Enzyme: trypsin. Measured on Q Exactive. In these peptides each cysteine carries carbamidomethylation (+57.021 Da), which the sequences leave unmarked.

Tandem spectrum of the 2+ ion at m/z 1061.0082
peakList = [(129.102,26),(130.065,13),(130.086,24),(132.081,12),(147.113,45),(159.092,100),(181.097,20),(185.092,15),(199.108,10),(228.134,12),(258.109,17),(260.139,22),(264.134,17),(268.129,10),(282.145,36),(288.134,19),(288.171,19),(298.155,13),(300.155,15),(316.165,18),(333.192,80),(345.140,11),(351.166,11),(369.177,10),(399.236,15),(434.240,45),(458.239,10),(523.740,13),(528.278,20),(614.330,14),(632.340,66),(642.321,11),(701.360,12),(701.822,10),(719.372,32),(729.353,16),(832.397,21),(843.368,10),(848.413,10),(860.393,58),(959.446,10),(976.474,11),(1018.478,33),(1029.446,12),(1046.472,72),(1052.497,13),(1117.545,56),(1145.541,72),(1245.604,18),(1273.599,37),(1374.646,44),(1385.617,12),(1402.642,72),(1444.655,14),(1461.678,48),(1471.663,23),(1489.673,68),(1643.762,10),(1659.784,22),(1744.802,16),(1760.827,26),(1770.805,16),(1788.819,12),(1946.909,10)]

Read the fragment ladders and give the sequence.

Precursor (2+) at m/z 1061.0082: neutral mass 2120.002 Da.

For the y series, read from the C-terminus and start from water plus a proton (19.018):
y1 147.113: +128.095 = K
y2 333.192: +186.079 = W
y3 434.240: +101.048 = T
y5 632.340: +198.100 = a gap that may be P + T (this step gives no order)
y6 719.372: +87.032 = S
y7 848.413: +129.041 = E
y8 976.474: +128.061 = Q
Beyond the last y ion, up to the whole peptide (MH+): 1144.54 = a gap of unknown composition

The b ladder begins at 1.007 (a proton) and is read from the N-terminus:
b(n) 399.236: +398.229 = a gap of unknown composition
b(n) 528.278: +129.042 = E
b(n) 642.321: +114.043 = N
b(n) 729.353: +87.032 = S
b(n) 860.393: +131.040 = M
b(n) 1046.472: +186.079 = W
b(n) 1145.541: +99.069 = V
b(n) 1273.599: +128.058 = Q
b(n) 1402.642: +129.043 = E
b(n) 1489.673: +87.031 = S
b(n) 1788.819: +299.146 = a gap that may be L/I + W (this step gives no order)
From: last b ion; to: whole peptide (MH+ - H2O); difference: 314.18 = a gap that may be K + W (this step gives no order)

Partial sequence: <gap 398.229>ENSMWVQES<gap 198.100>TWK.

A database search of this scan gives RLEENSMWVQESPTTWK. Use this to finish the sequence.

398.229: RLE, 398.228 by calculation
198.100: PT, 198.100 by calculation
Whole peptide: calculated 2120.000 Da, measured 2120.002.

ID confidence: 99%
Peak identities: 147.113 (y1+), 333.192 (y2+), 434.240 (y3+), 632.340 (y5+), 719.372 (y6+), 848.413 (y7+), 976.474 (y8+), 399.236 (b3+), 528.278 (b4+), 642.321 (b5+), 729.353 (b6+), 860.393 (b7+), 1046.472 (b8+), 523.740 (b8++), 1145.541 (b9+), 1273.599 (b10+), 1402.642 (b11+), 701.822 (b11++), 1489.673 (b12+), 1788.819 (b15+), 129.102 (y1-H2O+), 130.086 (y1-NH3+), 316.165 (y2-NH3+), 614.330 (y5-H2O+), 701.360 (y6-H2O+), 959.446 (y8-NH3+), 1374.646 (y11-H2O+), 1461.678 (y12-H2O+), 1946.909 (y16-H2O+), 843.368 (b7-NH3+), 1029.446 (b8-NH3+), 1385.617 (b11-NH3+), 1471.663 (b12-H2O+), 1770.805 (b15-H2O+), 832.397 (a7+), 1018.478 (a8+), 1117.545 (a9+), 1245.604 (a10+), 1760.827 (a15+), 1052.497 (precursor-NH3++), 181.097 (internal-PT-H2O), 185.092 (internal-SP), 199.108 (internal-PT), 228.134 (internal-VQ), 258.109 (internal-QE), 260.139 (internal-TW-CO), 282.145 (internal-PTT-H2O), 288.134 (internal-TW), 300.155 (internal-PTT), 345.140 (internal-QES), 159.092 (immonium W)